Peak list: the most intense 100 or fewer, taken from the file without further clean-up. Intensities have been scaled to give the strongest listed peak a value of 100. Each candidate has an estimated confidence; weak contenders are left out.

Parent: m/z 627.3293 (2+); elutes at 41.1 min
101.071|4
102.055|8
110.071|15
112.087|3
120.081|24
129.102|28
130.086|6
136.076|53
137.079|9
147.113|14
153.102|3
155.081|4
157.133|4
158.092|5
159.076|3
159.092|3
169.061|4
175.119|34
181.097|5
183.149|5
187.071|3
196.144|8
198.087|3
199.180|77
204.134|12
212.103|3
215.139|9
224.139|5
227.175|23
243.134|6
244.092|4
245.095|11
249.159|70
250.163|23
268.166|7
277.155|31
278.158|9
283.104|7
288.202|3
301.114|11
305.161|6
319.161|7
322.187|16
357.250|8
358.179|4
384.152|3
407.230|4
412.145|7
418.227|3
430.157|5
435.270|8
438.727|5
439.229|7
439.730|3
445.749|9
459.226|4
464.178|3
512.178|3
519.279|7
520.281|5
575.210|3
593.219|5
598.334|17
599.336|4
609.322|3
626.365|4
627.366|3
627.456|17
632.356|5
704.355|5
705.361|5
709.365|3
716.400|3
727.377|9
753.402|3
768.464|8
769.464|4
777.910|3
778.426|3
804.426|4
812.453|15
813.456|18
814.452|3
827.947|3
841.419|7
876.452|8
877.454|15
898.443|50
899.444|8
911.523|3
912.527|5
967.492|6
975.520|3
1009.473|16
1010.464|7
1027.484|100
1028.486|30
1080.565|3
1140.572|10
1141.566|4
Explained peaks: E immonium (102.055), R-NH3 immonium (112.087), F immonium (120.081), Y immonium (136.076), Y immonium M+1 (137.079), y1-NH3 (158.092), EG-CO internal (159.076), EG-H2O internal (169.061), y1 (175.119), EG internal (187.071), a2 (199.180), IE-CO internal (215.139), b2 (227.175), IE internal (243.134), NE internal (244.092), YI-CO internal (249.159), YI-CO internal M+1 (250.163), YI internal (277.155), YI internal M+1 (278.158), EGN-H2O internal (283.104), EGN internal (301.114), y2-NH3 (305.161), y2 (322.187), EGNE internal (430.157), y3 (435.270), GNEY internal (464.178), y4 (598.334), y4 M+1 (599.336), y5-H2O (709.365), y5 (727.377), y6 (841.419), y7 (898.443), y7 M+1 (899.444), y8-H2O (1009.473), y8-NH3 (1010.464), y8 (1027.484), y8 M+1 (1028.486), y9 (1140.572), y9 M+1 (1141.566)
Top hit: LIEGNEYIFR (prob. 70%); alternatively LIQ[Deamidated]GNEYIFR (prob. 20%)
The evidence is split between these peptides.
Measured neutral mass: 1252.644 Da

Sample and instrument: Species: Homo sapiens. Sample details: clinical group: histologically normal; time: fetal; material: heart; extract: SDS-PAGE gel protein fractionation; method: gel fractionation, LTQ Orbitrap Velos; fraction: 14. The proteins had been digested by trypsin. Precursor fragmentation: HCD.